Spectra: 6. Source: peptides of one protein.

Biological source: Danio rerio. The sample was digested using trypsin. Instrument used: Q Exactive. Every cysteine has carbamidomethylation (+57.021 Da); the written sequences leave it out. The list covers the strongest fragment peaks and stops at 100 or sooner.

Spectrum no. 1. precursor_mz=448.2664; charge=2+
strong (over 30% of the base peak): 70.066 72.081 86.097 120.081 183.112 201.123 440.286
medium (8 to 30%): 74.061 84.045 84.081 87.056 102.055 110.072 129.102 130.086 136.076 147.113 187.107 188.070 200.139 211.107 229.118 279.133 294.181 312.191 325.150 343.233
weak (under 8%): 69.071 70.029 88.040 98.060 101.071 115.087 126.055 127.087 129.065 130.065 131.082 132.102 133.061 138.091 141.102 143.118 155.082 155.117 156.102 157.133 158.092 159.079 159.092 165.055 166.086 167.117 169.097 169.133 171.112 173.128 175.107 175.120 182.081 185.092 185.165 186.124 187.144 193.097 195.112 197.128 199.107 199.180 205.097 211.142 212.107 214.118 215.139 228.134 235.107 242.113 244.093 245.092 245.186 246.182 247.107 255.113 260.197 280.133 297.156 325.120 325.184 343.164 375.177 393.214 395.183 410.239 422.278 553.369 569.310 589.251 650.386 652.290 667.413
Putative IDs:
1) EVNIPPVK: very high
Explained peaks:
mz,ion
147.113,y1
246.182,y2
343.233,y3
440.286,y4
553.369,y5
667.413,y6
229.118,b2
343.164,b3
129.102,y1-H2O
130.086,y1-NH3
422.278,y4-H2O
650.386,y6-NH3
211.107,b2-H2O
325.150,b3-H2O
102.055,a1
201.123,a2
167.117,int PP-CO
169.133,int PV-CO
186.124,int VN-CO
195.112,int PP
197.128,int PV
200.139,int NI-CO
211.142,int IP
214.118,int VN
228.134,int NI
294.181,int PPV
325.184,int NIP
70.066,imm(P)
72.081,imm(V)
84.045,imm(E-H2O)
84.081,imm(K-NH3)
86.097,imm(L/I)
87.056,imm(N)

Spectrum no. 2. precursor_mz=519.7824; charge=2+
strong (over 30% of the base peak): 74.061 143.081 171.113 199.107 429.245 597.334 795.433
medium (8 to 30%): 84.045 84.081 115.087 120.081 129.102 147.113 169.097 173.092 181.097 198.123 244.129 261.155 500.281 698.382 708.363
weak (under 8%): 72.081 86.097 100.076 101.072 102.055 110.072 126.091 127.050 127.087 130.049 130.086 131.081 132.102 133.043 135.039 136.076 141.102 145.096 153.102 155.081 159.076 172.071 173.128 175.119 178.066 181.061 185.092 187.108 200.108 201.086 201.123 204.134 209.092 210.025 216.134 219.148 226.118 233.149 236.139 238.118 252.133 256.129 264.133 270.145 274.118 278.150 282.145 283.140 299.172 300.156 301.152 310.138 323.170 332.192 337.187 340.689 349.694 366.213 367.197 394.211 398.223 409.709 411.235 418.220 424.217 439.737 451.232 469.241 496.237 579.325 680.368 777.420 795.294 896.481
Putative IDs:
1) AATPTPAPAGGK: very high
Explained peaks:
mz,ion
147.113,y1
204.134,y2
261.155,y3
332.192,y4
429.245,y5
500.281,y6
597.334,y7
299.172,y7++
698.382,y8
349.694,y8++
795.433,y9
398.223,y9++
896.481,y10
143.081,b2
244.129,b3
129.102,y1-H2O
130.086,y1-NH3
187.108,y2-NH3
680.368,y8-H2O
340.689,y8-H2O++
777.420,y9-H2O
439.737,y10-H2O++
226.118,b3-H2O
323.170,b4-H2O
424.217,b5-H2O
115.087,a2
216.134,a3
141.102,int PA-CO
145.096,int AT-CO
155.081,int AT-H2O
169.097,int PA
171.113,int TP-CO
173.092,int AT
181.097,int TP-H2O
199.107,int TP
252.133,int ATP-H2O
270.145,int ATP
282.145,int TPT-H2O
283.140,int PAGG
300.156,int TPT
337.187,int PAPA
367.197,int PTPA
451.232,int PAPAGG
74.061,imm(T)
84.081,imm(K-NH3)

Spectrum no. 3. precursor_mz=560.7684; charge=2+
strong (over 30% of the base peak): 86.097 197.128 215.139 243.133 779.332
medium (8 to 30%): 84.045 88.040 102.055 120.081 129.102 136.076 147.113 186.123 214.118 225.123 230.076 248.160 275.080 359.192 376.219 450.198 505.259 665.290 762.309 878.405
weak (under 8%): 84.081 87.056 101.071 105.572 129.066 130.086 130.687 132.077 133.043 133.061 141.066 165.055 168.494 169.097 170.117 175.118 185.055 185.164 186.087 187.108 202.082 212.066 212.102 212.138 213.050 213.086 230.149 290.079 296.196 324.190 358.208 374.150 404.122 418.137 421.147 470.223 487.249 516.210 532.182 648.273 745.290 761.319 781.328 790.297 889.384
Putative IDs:
1) ELVNCEQTK: very high
Explained peaks:
mz,ion
147.113,y1
248.160,y2
376.219,y3
505.259,y4
665.290,y5
779.332,y6
878.405,y7
243.133,b2
129.102,y1-H2O
130.086,y1-NH3
230.149,y2-H2O
358.208,y3-H2O
359.192,y3-NH3
487.249,y4-H2O
648.273,y5-NH3
761.319,y6-H2O
762.309,y6-NH3
225.123,b2-H2O
324.190,b3-H2O
102.055,a1
215.139,a2
186.123,int VN-CO
214.118,int VN
275.080,int NC
290.079,int CE
374.150,int VNC
404.122,int NCE
418.137,int CEQ
532.182,int NCEQ
84.045,imm(E-H2O)
84.081,imm(K-NH3)
86.097,imm(L/I)
87.056,imm(N)
101.071,imm(Q)
133.043,imm(C(cam))

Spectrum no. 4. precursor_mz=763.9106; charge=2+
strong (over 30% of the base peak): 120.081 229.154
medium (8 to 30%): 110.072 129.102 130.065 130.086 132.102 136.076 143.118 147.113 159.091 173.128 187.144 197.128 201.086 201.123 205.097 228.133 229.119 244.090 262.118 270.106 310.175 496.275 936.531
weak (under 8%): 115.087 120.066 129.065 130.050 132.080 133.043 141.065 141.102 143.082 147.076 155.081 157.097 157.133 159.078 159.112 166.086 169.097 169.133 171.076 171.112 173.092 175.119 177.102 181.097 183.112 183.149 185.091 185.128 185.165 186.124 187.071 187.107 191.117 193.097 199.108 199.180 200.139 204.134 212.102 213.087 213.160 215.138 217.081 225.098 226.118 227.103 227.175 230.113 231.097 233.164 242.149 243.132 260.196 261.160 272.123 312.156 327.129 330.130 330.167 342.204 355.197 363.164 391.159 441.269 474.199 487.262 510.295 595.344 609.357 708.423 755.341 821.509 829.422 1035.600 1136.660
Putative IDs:
1) FGGETVDIIVSVYK: very high
Explained peaks:
mz,ion
147.113,y1
310.175,y2
496.275,y4
595.344,y5
708.423,y6
821.509,y7
936.531,y8
1035.600,y9
1136.660,y10
205.097,b2
262.118,b3
391.159,b4
129.102,y1-H2O
130.086,y1-NH3
474.199,b5-H2O
177.102,a2
363.164,a4
244.090,int GGE
312.156,int ETV-H2O
330.167,int ETV
342.204,int DII
441.269,int VDII
120.081,imm(F)
136.076,imm(Y)

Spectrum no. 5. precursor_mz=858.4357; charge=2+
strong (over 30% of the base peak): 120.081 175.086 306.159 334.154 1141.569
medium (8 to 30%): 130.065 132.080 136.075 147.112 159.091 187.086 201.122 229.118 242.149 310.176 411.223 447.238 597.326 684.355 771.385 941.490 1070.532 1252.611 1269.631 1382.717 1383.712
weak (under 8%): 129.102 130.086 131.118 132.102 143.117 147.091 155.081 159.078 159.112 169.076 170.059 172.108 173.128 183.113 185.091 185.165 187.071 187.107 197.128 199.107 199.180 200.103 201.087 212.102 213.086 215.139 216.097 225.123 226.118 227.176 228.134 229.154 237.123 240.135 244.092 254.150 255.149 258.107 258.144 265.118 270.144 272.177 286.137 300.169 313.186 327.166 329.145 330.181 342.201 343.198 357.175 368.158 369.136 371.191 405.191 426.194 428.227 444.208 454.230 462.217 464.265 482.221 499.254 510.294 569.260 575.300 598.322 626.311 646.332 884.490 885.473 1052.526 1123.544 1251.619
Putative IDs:
1) FWLQAEGISSSVTYK: very high
Explained peaks:
mz,ion
147.112,y1
310.176,y2
411.223,y3
510.294,y4
597.326,y5
684.355,y6
771.385,y7
941.490,y9
1070.532,y10
1141.569,y11
1269.631,y12
1382.717,y13
334.154,b2
447.238,b3
575.300,b4
646.332,b5
129.102,y1-H2O
130.086,y1-NH3
1052.526,y10-H2O
1251.619,y12-H2O
1252.611,y12-NH3
626.311,y12-H2O++
306.159,a2
159.078,int EG-CO
159.112,int SV-CO
172.108,int QA-CO
173.128,int IS-CO
183.113,int IS-H2O
187.071,int EG
187.107,int SV
200.103,int QA
201.087,int AE
201.122,int IS
237.123,int TY-CO
240.135,int GIS-H2O
242.149,int LQ
258.107,int AEG
258.144,int GIS
265.118,int TY
272.177,int WL-CO
300.169,int WL
313.186,int LQA
329.145,int QAE
371.191,int AEGI
428.227,int WLQ
120.081,imm(F)
136.075,imm(Y)
159.091,imm(W)
1383.712,y13 isotope

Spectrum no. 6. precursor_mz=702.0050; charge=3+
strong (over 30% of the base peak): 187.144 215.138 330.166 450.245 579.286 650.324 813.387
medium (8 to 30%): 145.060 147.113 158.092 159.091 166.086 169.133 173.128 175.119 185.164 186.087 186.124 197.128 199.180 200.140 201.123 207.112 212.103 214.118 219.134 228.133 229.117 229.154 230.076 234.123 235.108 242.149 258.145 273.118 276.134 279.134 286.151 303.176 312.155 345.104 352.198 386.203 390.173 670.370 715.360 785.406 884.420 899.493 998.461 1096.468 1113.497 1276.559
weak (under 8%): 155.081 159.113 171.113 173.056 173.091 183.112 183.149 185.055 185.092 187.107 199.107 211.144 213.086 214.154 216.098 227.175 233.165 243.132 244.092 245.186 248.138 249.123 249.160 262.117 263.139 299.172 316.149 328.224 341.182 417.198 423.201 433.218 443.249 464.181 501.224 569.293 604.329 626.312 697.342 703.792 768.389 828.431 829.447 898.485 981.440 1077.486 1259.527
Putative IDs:
1) TLDLSGQLYDNAYAEFQR: very high
Explained peaks:
mz,ion
175.119,y1
303.176,y2
450.245,y3
579.286,y4
650.324,y5
813.387,y6
884.420,y7
998.461,y8
1113.497,y9
1276.559,y10
215.138,b2
330.166,b3
443.249,b4
715.360,b7
158.092,y1-NH3
286.151,y2-NH3
433.218,y3-NH3
981.440,y8-NH3
1096.468,y9-NH3
1259.527,y10-NH3
197.128,b2-H2O
312.155,b3-H2O
569.293,b6-H2O
697.342,b7-H2O
187.144,a2
145.060,int SG
173.128,int LS-CO
183.112,int LS-H2O
186.087,int GQ
201.123,int LS
207.112,int AY-CO
214.154,int QL-CO
229.117,int LD
230.076,int DN
235.108,int AY
242.149,int QL
248.138,int FQ-CO
258.145,int LSG
273.118,int SGQ
276.134,int FQ
299.172,int GQL
316.149,int DLS
386.203,int LSGQ

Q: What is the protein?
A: Myomesin-2 isoform X1 (myom2b, A0AC58H3X5).

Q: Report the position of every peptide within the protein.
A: EVNIPPVK (716-723), FWLQAEGISSSVTYK (993-1007), ELVNCEQTK (1014-1022), TLDLSGQLYDNAYAEFQR (1275-1292), FGGETVDIIVSVYK (1384-1397), AATPTPAPAGGK (1428-1439).

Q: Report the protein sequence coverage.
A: 76 of 1465 amino acid residues (5%).